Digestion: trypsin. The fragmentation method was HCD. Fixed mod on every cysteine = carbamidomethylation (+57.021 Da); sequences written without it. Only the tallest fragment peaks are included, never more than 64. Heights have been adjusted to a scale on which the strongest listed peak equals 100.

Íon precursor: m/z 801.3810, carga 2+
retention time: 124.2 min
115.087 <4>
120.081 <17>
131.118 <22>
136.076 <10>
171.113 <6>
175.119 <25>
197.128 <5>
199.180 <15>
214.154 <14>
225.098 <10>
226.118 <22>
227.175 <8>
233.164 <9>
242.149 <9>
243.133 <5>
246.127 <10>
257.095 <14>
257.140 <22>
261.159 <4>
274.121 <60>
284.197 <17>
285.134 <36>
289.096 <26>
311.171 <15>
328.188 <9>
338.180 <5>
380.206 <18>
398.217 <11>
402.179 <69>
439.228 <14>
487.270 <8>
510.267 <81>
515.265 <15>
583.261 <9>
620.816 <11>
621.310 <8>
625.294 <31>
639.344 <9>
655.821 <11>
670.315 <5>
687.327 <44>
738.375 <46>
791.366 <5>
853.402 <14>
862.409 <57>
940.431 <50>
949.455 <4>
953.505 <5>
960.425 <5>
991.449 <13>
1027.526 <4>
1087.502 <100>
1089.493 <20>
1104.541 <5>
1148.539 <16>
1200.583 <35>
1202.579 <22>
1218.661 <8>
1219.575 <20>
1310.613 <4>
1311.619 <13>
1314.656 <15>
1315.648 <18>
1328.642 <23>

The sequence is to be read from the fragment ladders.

Converting the precursor at m/z 801.3810 (2+) to neutral mass gives 1600.747 Da.

Here is the y series, read from the C-terminus and starting from water plus a proton (19.018):
y1 175.119: +156.101 = R
y2 338.180: +163.061 = Y
y3 439.228: +101.048 = T
y4 510.267: +71.039 = A
y5 625.294: +115.027 = maybe D
y6 738.375: +113.081 = L/I
y7 853.402: +115.027 = D
y8 940.431: +87.029 = S
y9 1087.502: +147.071 = F
y10 1200.583: +113.081 = L/I
y11 1328.642: +128.059 = Q
Remainder from the last y ion to MH+: 273.11 = possibly C(+57.02) + L/I, or S + W

b ions read from the N-terminal end; the starting point is a proton (1.007):
b2 274.121: +273.114 = possibly C(+57.02) + L/I, or S + W
b3 402.179: +128.058 = Q
b4 515.265: +113.086 = L/I

These singly charged ions give only part of the sequence: (273.114 Da)QLFSDL(115.027 Da)ATYR. L stands for leucine or isoleucine, which have the same mass.

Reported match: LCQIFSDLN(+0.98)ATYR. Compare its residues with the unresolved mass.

LC(+57.02) weighs 273.115, for the gap of 273.114.
N(+0.98) weighs 115.027, for the gap of 115.027.
Total: 1600.756 Da calculated, 1600.747 Da from the precursor.

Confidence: 99%
Assigned peaks: y1 +R (175.119), y2 +Y (338.180), y3 +T (439.228), y4 +A (510.267), y5 +N(+0.98) (625.294), y6 +L (738.375), y7 +D (853.402), y8 +S (940.431), y9 +F (1087.502), y10 +I (1200.583), y11 +Q (1328.642), b2 +LC (274.121), b3 +Q (402.179), b4 +I (515.265), y11-NH3 (1311.619), y11-H2O^2 (655.821), a2 (246.127), a4 (487.270), int(QI-CO) (214.154), int(IF-CO) (233.164), int(QI) (242.149), int(IF) (261.159), int(CQ) (289.096), immonium F (120.081), immonium Y (136.076)